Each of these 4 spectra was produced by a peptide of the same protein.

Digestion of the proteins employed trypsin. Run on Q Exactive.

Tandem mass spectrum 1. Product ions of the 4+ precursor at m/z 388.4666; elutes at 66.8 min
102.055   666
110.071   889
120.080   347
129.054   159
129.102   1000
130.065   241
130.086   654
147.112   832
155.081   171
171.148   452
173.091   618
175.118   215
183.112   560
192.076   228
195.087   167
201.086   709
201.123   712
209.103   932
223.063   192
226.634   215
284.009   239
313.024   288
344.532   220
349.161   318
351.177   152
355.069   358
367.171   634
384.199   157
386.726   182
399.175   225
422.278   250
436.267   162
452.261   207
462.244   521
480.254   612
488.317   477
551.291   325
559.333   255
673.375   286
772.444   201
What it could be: {"AHGTIAEVVNHFKK": 0.99}
Ion assignments: {"102.055": "immonium E", "110.071": "immonium H", "120.080": "immonium F", "129.102": "y1-H2O+", "130.086": "y1-NH3+", "147.112": "y1+", "173.091": "internal-AE-CO", "195.087": "internal-HG", "201.086": "internal-AE", "209.103": "b2+", "349.161": "b4-H2O+", "351.177": "internal-VNH", "367.171": "b4+", "386.726": "y6++", "399.175": "internal-NHF", "422.278": "y3+", "452.261": "a5+", "462.244": "b5-H2O+", "480.254": "b5+", "551.291": "b6+", "559.333": "y4+", "673.375": "y5+", "772.444": "y6+"}

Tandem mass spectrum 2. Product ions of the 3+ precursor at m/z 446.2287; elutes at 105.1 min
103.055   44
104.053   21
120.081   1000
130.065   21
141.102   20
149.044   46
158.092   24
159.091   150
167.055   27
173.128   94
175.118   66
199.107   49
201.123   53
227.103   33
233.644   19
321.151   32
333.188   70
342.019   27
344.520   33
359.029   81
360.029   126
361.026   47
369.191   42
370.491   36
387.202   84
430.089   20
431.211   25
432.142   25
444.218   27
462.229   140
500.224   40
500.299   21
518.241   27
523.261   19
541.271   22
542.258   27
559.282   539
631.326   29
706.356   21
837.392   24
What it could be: {"ISIWMFPEGTR": 0.90, "ISWIMFPEGTR": 0.10}
Two adjacent residues could be the other way round.
Ion assignments for the first candidate: {"104.053": "immonium M", "120.081": "immonium F", "158.092": "y1-NH3+", "159.091": "immonium W", "173.128": "a2+", "175.118": "y1+", "199.107": "internal-PE-CO", "201.123": "b2+", "227.103": "internal-PE", "333.188": "y3+", "369.191": "internal-SIW-H2O", "387.202": "internal-SIW", "431.211": "internal-IWM", "444.218": "y4-H2O+", "462.229": "y4+", "518.241": "internal-SIWM", "541.271": "y5-H2O+", "542.258": "y5-NH3+", "559.282": "y5+", "631.326": "b5+", "706.356": "y6+", "837.392": "y7+"}

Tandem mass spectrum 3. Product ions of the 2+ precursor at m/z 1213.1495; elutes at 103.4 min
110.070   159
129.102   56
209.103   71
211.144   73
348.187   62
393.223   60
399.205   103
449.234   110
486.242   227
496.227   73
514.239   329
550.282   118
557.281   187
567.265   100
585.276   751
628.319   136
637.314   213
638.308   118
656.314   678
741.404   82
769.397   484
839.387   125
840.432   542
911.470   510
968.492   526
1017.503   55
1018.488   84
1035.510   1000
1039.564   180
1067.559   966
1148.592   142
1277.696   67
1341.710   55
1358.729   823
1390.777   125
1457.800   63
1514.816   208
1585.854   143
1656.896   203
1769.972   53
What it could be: {"TGAFHAAIAAGVPIIPVCVSTTSNK": 0.99}
Ion assignments: {"110.070": "immonium H", "129.102": "y1-H2O+", "209.103": "internal-HA", "211.144": "internal-PI", "348.187": "y3+", "393.223": "internal-HAAI", "399.205": "internal-PVCV", "449.234": "y4+", "486.242": "a5+", "496.227": "b5-H2O+", "514.239": "b5+", "550.282": "y5+", "557.281": "a6+", "567.265": "b6-H2O+", "585.276": "b6+", "628.319": "a7+", "637.314": "y6+", "638.308": "b7-H2O+", "656.314": "b7+", "741.404": "a8+", "769.397": "b8+", "839.387": "y8+", "840.432": "b9+", "911.470": "b10+", "968.492": "b11+", "1017.503": "y10-H2O+", "1018.488": "y10-NH3+", "1035.510": "y10+", "1039.564": "b22++", "1067.559": "b12+", "1148.592": "y11+", "1277.696": "b14+", "1341.710": "y13-NH3+", "1358.729": "y13+", "1390.777": "b15+", "1457.800": "y14+", "1514.816": "y15+", "1585.854": "y16+", "1656.896": "y17+", "1769.972": "y18+"}

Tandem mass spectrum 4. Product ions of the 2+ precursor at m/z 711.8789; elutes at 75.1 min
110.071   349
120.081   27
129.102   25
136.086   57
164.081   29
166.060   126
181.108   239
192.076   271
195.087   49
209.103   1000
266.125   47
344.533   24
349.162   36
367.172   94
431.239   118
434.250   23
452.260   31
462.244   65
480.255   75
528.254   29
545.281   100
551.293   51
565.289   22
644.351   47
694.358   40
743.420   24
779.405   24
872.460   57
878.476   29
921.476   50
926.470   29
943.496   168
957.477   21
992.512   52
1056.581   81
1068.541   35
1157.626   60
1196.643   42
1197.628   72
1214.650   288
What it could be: {"AHGTIAEVVNHFK": 0.99}
Ion assignments: {"110.071": "immonium H", "120.081": "immonium F", "129.102": "y1-H2O+", "181.108": "a2+", "195.087": "internal-HG", "209.103": "b2+", "266.125": "b3+", "349.162": "b4-H2O+", "367.172": "b4+", "431.239": "y3+", "452.260": "a5+", "462.244": "b5-H2O+", "480.255": "b5+", "528.254": "y4-NH3+", "545.281": "y4+", "551.293": "b6+", "565.289": "b11++", "644.351": "y5+", "743.420": "y6+", "779.405": "b8+", "872.460": "y7+", "878.476": "b9+", "926.470": "y8-NH3+", "943.496": "y8+", "992.512": "b10+", "1056.581": "y9+", "1157.626": "y10+", "1196.643": "y11-H2O+", "1197.628": "y11-NH3+", "1214.650": "y11+"}

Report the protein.
1-acyl-sn-glycerol-3-phosphate acyltransferase (plsC, P26647, Escherichia coli).

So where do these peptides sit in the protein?
AHGTIAEVVNHFK (124-136), AHGTIAEVVNHFKK (124-137), ISIWMFPEGTR (140-150), TGAFHAAIAAGVPIIPVCVSTTSNK (161-185).

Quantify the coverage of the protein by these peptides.
The covered part amounts to 50 of 245 residues (20%).